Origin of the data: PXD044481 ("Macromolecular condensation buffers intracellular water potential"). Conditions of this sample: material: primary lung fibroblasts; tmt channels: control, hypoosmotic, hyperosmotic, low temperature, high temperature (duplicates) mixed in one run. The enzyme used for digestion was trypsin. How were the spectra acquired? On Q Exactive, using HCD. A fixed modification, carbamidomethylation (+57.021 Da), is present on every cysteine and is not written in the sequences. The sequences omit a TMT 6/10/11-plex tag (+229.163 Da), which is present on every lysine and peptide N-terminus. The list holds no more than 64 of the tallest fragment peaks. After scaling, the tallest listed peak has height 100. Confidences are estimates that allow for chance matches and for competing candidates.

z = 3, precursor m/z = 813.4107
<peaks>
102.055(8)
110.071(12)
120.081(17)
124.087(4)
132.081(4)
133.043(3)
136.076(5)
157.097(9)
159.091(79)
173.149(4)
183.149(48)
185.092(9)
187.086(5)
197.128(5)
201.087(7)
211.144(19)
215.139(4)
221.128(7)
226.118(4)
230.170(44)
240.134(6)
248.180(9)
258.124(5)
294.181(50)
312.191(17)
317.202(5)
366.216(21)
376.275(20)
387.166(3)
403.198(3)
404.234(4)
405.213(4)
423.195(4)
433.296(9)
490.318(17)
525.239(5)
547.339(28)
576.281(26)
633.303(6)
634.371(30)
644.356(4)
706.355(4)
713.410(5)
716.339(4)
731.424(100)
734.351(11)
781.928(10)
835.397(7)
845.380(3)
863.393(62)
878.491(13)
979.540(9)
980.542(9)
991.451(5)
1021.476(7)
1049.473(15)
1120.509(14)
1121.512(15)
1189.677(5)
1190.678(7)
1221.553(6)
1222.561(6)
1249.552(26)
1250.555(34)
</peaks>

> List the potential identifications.
SSGDGTEWAEPITFPSGGGK (prob. 99%)

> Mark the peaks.
102.055 imm E | 120.081 imm F | 157.097 int. PS-CO | 159.091 imm W | 183.149 int. PI-CO | 185.092 int. PS | 197.128 int. IT-H2O | 201.087 int. AE | 211.144 int. PI | 215.139 int. IT | 230.170 cleaved tag | 258.124 int. WA | 294.181 int. PIT-H2O | 312.191 int. PIT | 317.202 b1 | 366.216 y6^2 | 376.275 y1 | 387.166 int. EWA | 404.234 b2 | 433.296 y2 | 490.318 y3 | 547.339 y4 | 576.281 b4 | 633.303 b5 | 634.371 y5 | 706.355 a6 | 713.410 y6-H2O | 716.339 b6-H2O | 731.424 y6 | 734.351 b6 | 835.397 a7 | 845.380 b7-H2O | 863.393 b7 | 878.491 y7 | 979.540 y8 | 980.542 y8 M+1 | 1021.476 a8 | 1049.473 b8 | 1120.509 b9 | 1121.512 b9 M+1 | 1189.677 y10 | 1190.678 y10 M+1 | 1221.553 a10 | 1222.561 a10 M+1 | 1249.552 b10 | 1250.555 b10 M+1

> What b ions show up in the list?
b1, b2, b4, b5, b6, b7, b8, b9 and b10.

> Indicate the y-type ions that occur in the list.
y1, y2, y3, y4, y5, y6, y7, y8 and y10.

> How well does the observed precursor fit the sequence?
The computed m/z is 813.4128; the error is therefore -2.6 ppm.

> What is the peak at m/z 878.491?
The m/z 878.491 peak is y7, meaning the last 7 residues (FPSGGGK), charge 1+.